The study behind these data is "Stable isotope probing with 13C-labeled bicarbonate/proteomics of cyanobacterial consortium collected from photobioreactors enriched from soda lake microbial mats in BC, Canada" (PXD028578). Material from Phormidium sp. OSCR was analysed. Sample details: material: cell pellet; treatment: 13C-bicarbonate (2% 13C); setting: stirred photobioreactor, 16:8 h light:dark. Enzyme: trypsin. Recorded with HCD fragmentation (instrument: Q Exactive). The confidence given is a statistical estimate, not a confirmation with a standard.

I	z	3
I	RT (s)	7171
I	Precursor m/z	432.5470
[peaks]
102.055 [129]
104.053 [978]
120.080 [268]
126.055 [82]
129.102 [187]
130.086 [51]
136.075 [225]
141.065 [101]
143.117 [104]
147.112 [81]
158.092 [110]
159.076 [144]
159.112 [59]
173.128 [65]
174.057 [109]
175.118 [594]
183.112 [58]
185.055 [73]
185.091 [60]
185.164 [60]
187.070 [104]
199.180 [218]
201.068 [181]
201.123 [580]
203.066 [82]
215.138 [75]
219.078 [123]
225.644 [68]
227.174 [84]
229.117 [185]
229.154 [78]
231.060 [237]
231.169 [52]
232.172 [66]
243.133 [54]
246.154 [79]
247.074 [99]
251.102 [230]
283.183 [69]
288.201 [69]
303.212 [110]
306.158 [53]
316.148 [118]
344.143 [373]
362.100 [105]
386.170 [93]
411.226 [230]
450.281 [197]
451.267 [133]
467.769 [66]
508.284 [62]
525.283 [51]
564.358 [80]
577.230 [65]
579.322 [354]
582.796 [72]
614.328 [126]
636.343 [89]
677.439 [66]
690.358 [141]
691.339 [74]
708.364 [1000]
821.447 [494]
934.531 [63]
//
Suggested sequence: MDDLIEEFKR (confident, 99%)
Mods: none
Molecular formula: C56H90N14O19S
Monoisotopic mass: 1294.6227 Da
Mass error: -2.7 ppm
Share of listed intensity explained: 69%
Bond coverage: 9 of 9
Specificity: one end was not made by the enzyme
Peaks accounted for:
- 175.118: y1
- 303.212: y2
- 450.281: y3
- 225.644: y3++
- 579.322: y4
- 708.364: y5
- 821.447: y6
- 411.226: y6++
- 934.531: y7
- 467.769: y7++
- 525.283: y8++
- 582.796: y9++
- 247.074: b2
- 362.100: b3
- 158.092: y1-NH3
- 690.358: y5-H2O
- 691.339: y5-NH3
- 219.078: a2
- 199.180: LI-CO internal
- 201.123: DL-CO internal
- 203.066: DD-CO internal
- 215.138: IE-CO internal
- 227.174: LI internal
- 229.117: DL internal
- 231.060: DD internal
- 243.133: IE internal
- 344.143: DDL internal
- 102.055: immonium E
- 104.053: immonium M
- 120.080: immonium F